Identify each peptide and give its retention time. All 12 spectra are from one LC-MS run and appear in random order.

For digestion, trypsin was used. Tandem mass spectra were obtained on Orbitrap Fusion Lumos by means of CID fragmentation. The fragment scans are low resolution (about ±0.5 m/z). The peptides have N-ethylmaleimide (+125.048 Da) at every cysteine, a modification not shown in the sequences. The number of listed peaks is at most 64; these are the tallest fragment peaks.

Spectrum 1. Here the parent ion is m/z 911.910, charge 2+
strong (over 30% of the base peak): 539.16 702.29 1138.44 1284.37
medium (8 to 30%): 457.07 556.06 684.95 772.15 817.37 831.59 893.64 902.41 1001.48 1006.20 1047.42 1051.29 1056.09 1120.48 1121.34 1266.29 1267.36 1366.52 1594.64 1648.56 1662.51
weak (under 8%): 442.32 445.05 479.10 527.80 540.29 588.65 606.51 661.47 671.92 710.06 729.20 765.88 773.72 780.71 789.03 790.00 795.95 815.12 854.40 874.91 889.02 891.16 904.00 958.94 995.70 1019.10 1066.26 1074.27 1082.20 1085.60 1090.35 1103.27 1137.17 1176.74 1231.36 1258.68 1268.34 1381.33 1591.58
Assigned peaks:
y5: 539.16
y6: 702.29
b10: 1284.37
y10: 1138.44
y11 or b10-NH3: 1267.36
b9: 1121.34
b10-H2O: 1266.29
y13: 1594.64
b5: 684.95
y7: 817.37
b3: 457.07
y9: 1051.29
y12: 1366.52
y10-H2O: 1120.48
b6: 772.15
b4: 556.06
b14: 1648.56
b8: 1006.20
b9-H2O: 1103.27
b11: 1381.33
y5 iso1: 540.29
b13: 1591.58
Sequences that fit:
1. PMCVESFSDYPPLGR: confident, 99%
RT (min): 94.7

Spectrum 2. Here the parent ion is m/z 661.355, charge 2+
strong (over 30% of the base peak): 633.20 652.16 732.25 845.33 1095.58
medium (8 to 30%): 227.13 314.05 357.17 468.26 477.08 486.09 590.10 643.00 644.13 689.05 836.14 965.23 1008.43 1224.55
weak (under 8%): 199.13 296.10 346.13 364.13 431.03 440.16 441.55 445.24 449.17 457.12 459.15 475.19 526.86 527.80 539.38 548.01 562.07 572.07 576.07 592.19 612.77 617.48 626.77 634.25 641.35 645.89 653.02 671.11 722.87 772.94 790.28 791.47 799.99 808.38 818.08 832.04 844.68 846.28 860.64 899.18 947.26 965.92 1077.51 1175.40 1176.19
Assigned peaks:
y9: 1095.58
y6: 732.25
y5: 633.20
y7: 845.33
p-H2O^2: 652.16
b6: 689.05
b5: 590.10
y8: 1008.43
y4: 486.09
y3: 357.17
b8: 965.23
b7: 836.14
b2: 227.13
y10: 1224.55
b3: 314.05
y4-H2O: 468.26
b4: 477.08
a5: 562.07
b4-H2O: 459.15
b5-H2O: 572.07
b6-H2O: 671.11
a2: 199.13
b10: 1175.40
a4: 449.17
b8-H2O: 947.26
y9-H2O: 1077.51
y7 iso1: 846.28
y5 iso1: 634.25
b3-H2O: 296.10
Sequences that fit:
1. PESYLVFEPLK: confident, 99%
RT (min): 110.2

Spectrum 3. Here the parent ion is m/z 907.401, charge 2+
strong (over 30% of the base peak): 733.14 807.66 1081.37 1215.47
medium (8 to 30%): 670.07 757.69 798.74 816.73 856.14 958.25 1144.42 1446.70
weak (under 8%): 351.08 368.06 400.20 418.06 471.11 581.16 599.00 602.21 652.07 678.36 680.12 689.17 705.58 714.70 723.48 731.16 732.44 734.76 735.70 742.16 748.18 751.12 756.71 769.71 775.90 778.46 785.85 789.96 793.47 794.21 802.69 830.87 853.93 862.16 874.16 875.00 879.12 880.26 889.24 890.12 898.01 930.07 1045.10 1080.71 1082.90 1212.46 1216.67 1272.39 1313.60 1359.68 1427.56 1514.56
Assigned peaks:
b6: 733.14
y9: 1081.37
b14-H2O^2: 807.66
b10: 1215.47
b9: 1144.42
y7: 856.14
b14^2: 816.73
y6: 670.07
b8: 958.25
b13: 1446.70
y10: 1212.46
b12: 1359.68
b5: 602.21
b11: 1272.39
y5: 599.00
y2-NH3: 351.08
y5-H2O: 581.16
y2: 368.06
y11: 1313.60
Sequences that fit:
1. RETNTMPQWAGSSWY: confident, 99%
RT (min): 73.0

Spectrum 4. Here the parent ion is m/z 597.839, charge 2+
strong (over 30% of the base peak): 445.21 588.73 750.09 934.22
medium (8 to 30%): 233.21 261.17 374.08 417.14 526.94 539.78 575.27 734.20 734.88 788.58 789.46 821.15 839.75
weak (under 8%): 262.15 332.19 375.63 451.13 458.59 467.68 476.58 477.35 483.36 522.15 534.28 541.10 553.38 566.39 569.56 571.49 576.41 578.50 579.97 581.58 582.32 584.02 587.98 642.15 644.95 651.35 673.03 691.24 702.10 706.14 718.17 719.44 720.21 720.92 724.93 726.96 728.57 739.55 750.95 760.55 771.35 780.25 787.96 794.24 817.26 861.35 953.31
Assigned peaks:
y6: 750.09
y8: 934.22
p-H2O^2: 588.73
b4: 445.21
y7: 821.15
b3: 374.08
b2: 261.17
a2: 233.21
a4: 417.14
y3: 451.13
y6 iso1: 750.95
y4: 522.15
Sequences that fit:
1. LFLAPMAYLR: confident, 99%
RT (min): 103.4

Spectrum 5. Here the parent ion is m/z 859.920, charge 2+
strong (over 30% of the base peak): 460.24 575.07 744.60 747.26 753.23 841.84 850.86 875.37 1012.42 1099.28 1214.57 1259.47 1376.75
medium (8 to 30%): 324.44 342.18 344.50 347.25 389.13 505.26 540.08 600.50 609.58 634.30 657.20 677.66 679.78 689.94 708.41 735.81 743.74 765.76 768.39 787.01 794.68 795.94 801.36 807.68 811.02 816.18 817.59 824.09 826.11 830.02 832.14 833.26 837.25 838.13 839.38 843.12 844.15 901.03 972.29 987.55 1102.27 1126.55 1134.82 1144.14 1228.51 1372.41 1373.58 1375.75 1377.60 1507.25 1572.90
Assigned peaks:
y14^2: 753.23
b12: 1259.47
y12: 1214.57
y11: 1099.28
y10: 1012.42
p-H2O^2: 850.86
y4: 460.24
y9: 875.37
y5: 575.07
y7: 747.26
b9: 972.29
b13: 1372.41
y3: 347.25
b11-H2O: 1126.55
b3: 342.18
b4: 505.26
b7: 844.15
b13 iso1: 1373.58
y8-NH3: 801.36
a7: 816.18
b15^2: 787.01
Sequences that fit:
1. NVQYDSHGATADISLK: confident, 99%
RT (min): 30.4

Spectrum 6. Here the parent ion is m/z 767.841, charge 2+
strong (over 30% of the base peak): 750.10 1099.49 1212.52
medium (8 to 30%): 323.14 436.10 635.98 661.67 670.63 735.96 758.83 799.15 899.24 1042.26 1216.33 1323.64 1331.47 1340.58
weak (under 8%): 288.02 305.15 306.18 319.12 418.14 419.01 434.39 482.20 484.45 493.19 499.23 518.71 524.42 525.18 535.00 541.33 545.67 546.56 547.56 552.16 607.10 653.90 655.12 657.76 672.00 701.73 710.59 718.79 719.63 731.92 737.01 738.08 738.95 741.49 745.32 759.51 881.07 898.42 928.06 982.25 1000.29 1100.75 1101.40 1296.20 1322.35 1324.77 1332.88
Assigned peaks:
y10: 1099.49
y11: 1212.52
y12: 1340.58
b7: 735.96
y6: 635.98
y7: 799.15
b3: 323.14
b12: 1331.47
b4: 436.10
y12-H2O^2: 661.67
b11: 1216.33
b8: 899.24
p-H2O^2: 758.83
y9: 1042.26
y12^2: 670.63
y5: 535.00
y3: 319.12
b9: 1000.29
b6: 607.10
b7 iso1: 737.01
b5: 493.19
y12-H2O: 1322.35
b10: 1101.40
b4-NH3: 419.01
b4-H2O: 418.14
b9-H2O: 982.25
Sequences that fit:
1. GHQLGNEYTTDDGK: confident, 99%
RT (min): 7.8

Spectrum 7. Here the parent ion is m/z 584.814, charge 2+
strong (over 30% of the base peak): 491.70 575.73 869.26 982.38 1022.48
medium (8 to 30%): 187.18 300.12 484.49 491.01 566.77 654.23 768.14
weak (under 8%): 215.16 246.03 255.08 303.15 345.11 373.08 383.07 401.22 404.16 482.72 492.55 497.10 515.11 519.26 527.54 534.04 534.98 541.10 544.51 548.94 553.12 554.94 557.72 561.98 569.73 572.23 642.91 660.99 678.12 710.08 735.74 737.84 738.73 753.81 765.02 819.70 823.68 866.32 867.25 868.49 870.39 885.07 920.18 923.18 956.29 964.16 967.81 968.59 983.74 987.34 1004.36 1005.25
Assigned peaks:
y9^2: 491.70
y9: 982.38
y8: 869.26
p-H2O^2: 575.73
b10: 1022.48
y7: 768.14
b3: 300.12
y5: 491.01
y6: 654.23
b2: 187.18
b4: 401.22
y3: 303.15
b10-H2O: 1004.36
y4: 404.16
b5: 515.11
b5-H2O: 497.10
b6: 678.12
b9: 923.18
y8 iso1: 870.39
b4-H2O: 383.07
a4: 373.08
b8: 866.32
Sequences that fit:
1. SVITNYSTGVK: confident, 99%
RT (min): 22.7

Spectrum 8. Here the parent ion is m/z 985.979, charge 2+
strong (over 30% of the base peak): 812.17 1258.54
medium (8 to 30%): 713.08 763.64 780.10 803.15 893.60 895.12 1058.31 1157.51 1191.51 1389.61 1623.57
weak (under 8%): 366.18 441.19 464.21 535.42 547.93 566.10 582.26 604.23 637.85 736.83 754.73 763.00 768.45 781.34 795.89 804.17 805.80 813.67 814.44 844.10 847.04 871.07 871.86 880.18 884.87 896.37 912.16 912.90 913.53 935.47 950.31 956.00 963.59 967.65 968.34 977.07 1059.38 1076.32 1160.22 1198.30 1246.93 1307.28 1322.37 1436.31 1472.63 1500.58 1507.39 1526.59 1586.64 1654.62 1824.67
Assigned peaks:
y14^2: 812.17
y11: 1258.54
y12: 1389.61
y9: 1058.31
y15^2: 893.60
y13^2: 763.64
y7: 780.10
y8 or b8-H2O: 895.12
y10: 1157.51
y14-H2O^2: 803.15
y14: 1623.57
b6: 713.08
b10: 1191.51
b8: 913.53
y16^2: 950.31
y13: 1526.59
p-H2O^2: 977.07
y4: 464.21
b13: 1507.39
y9 iso1: 1059.38
b14: 1654.62
b9: 1076.32
b16: 1824.67
b5: 582.26
Sequences that fit:
1. ALYPHMTVYDNMAFGLK: confident, 99%
RT (min): 88.5

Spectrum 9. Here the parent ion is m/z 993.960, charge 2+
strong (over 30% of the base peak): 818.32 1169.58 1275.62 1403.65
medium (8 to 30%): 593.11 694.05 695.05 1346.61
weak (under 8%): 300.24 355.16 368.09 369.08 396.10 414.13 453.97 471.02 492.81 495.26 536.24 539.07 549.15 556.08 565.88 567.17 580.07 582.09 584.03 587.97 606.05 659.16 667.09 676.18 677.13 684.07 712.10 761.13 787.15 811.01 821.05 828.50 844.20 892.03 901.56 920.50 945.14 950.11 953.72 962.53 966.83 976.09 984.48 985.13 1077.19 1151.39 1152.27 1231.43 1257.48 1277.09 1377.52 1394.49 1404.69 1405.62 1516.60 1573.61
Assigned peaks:
y13: 1275.62
y8: 818.32
y15: 1403.65
b13: 1169.58
b8-NH3: 695.05
y5: 593.11
b8-H2O: 694.05
y14: 1346.61
y11: 1077.19
b6: 584.03
y4: 536.24
b16: 1394.49
b8: 712.10
a6: 556.08
y7: 761.13
y13-H2O: 1257.48
y11^2: 539.07
b6-NH3: 567.17
y16: 1516.60
y17: 1573.61
a8: 684.07
b5: 471.02
b16-NH3: 1377.52
b4-H2O: 396.10
y15 iso1: 1404.69
Sequences that fit:
1. PSDNGIGAPTSGDGPAGPYTR: confident, 99%
RT (min): 35.3

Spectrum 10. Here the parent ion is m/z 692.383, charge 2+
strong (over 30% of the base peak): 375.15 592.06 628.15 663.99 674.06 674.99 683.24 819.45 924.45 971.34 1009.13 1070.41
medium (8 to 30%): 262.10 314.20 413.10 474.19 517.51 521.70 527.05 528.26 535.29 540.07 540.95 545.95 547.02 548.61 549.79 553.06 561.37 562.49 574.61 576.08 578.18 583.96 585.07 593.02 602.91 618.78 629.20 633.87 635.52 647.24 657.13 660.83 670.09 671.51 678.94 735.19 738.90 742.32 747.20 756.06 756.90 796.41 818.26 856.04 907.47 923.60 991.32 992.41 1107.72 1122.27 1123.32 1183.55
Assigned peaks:
y9: 971.34
y6: 628.15
p-H2O^2: 683.24
y3: 375.15
y11^2: 592.06
y10: 1070.41
b10: 1009.13
b7: 756.06
b10-NH3: 992.41
b11: 1122.27
b5: 528.26
y2: 262.10
b4: 413.10
y7: 742.32
b3: 314.20
b10-H2O: 991.32
y6 iso1: 629.20
y11: 1183.55
b11 iso1: 1123.32
y4: 474.19
Sequences that fit:
1. SLLVDNNPGVLSR: confident, 99%
RT (min): 55.7

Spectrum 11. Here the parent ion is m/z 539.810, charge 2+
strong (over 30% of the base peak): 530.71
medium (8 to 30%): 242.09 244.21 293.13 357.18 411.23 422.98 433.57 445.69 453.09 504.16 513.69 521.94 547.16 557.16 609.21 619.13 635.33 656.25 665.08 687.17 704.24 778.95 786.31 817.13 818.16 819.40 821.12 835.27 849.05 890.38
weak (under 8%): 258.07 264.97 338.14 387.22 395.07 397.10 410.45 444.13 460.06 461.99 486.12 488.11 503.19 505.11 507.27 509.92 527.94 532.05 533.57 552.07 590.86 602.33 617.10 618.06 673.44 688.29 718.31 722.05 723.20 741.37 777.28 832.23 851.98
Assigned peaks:
p-H2O^2: 530.71
b8: 835.27
y7: 819.40
y8: 890.38
y6: 656.25
y5: 557.16
b4: 422.98
y4-NH3: 453.09
b5-H2O: 504.16
y8^2: 445.69
y3: 357.18
b6: 609.21
b7-H2O: 704.24
a4: 395.07
Sequences that fit:
1. STAYVSLIPK: confident, 99%
RT (min): 52.0

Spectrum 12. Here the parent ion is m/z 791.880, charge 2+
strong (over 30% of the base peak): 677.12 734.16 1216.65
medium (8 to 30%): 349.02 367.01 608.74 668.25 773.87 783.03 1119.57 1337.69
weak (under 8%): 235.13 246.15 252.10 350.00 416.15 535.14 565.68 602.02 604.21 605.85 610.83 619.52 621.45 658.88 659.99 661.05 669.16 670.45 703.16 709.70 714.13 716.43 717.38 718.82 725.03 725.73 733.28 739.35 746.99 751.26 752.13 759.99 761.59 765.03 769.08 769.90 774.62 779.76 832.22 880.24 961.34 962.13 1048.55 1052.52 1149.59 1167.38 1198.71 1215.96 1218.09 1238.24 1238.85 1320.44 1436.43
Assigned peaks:
y11: 1216.65
y13^2 or b7-NH3: 734.16
y12^2: 677.12
p-H2O^2: 783.03
y12-H2O^2: 668.25
b3: 367.01
b3-H2O: 349.02
y11^2: 608.74
b12: 1337.69
y10: 1119.57
y9: 1048.55
y7: 832.22
b5: 535.14
b10: 1167.38
b13: 1436.43
y6: 703.16
b11: 1238.24
b7: 751.26
b8: 880.24
y11-H2O: 1198.71
y2: 246.15
Sequences that fit:
1. DNHPASEETWAVVK: confident, 99%
RT (min): 24.7